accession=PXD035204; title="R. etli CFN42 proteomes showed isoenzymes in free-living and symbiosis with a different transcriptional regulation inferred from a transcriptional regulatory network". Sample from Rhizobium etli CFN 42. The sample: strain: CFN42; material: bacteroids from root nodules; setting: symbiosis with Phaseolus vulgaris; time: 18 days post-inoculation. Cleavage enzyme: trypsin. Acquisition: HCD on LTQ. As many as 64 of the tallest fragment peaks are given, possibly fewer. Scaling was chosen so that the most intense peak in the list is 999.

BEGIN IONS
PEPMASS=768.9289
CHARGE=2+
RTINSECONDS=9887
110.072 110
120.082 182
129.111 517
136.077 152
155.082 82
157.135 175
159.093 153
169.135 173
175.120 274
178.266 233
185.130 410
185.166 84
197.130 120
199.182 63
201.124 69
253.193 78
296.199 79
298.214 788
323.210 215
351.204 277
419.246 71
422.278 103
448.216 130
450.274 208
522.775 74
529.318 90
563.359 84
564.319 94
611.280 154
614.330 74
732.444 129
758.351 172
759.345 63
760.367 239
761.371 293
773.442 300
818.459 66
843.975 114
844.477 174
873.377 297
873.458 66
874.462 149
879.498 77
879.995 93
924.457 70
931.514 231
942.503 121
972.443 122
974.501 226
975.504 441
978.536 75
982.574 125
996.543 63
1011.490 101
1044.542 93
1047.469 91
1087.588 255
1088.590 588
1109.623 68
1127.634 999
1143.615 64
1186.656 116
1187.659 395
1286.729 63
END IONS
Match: PGPVVLTLPEDMLR
How sure: very high
Alternatives: none
PTMs: none; Error: +3.3 ppm; From protein: Acetolactate synthase II, large subunit protein (ilvG, Q2K690); Organism: Rhizobium etli; Observed mass: 1535.843 Da; Order not fixed by the main ion series: P1-G2, P3-V4, P9-D11, M12-L13
Peaks accounted for: [(175.120, "y1"), (419.246, "y3"), (760.367, "y6"), (873.458, "y7"), (974.501, "y8"), (1087.588, "y9"), (1186.656, "y10"), (155.082, "b2"), (351.204, "b4"), (450.274, "b5"), (563.359, "b6"), (323.210, "a4"), (422.278, "a5")]